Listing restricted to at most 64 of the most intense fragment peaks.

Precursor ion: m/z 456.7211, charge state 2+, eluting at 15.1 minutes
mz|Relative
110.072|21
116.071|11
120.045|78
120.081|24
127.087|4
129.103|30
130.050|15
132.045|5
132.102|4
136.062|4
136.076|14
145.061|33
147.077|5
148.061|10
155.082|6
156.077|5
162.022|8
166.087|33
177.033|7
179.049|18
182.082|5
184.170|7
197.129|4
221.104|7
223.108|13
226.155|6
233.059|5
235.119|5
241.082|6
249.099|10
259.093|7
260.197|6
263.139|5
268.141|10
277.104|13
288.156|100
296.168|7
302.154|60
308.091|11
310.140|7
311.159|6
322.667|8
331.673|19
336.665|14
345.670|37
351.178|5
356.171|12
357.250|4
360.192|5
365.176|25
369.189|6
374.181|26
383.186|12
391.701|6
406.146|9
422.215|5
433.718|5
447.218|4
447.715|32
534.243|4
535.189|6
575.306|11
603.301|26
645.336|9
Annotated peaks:
166.087	y_1 +F
223.108	y_2 +G
310.140	y_3 +S
268.141	b_2 +[Gln->pyro-Glu]-QR
369.189	b_3 +T
603.301	b_5 +PH
302.154	b_5^2
345.670	b_6^2 +S
374.181	b_7^2 +G
351.178	b_3-18
336.665	b_6-18^2
365.176	b_7-18^2
575.306	a_5
447.715	prec-18^2
110.072	Imm-H
120.081	Imm-F
Proposed peptide: [Gln->pyro-Glu]-QRTPHSGF, probability 98%
Modifications: cyclisation to pyroglutamate on the N-terminus
Calculated monoisotopic mass: 911.4250 Da
Precursor mass error: +2.9 ppm
Neutral mass: 911.428 Da

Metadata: organism=Mus musculus. Sample preparation did not include digestion with a protease. Spectra were acquired by HCD fragmentation.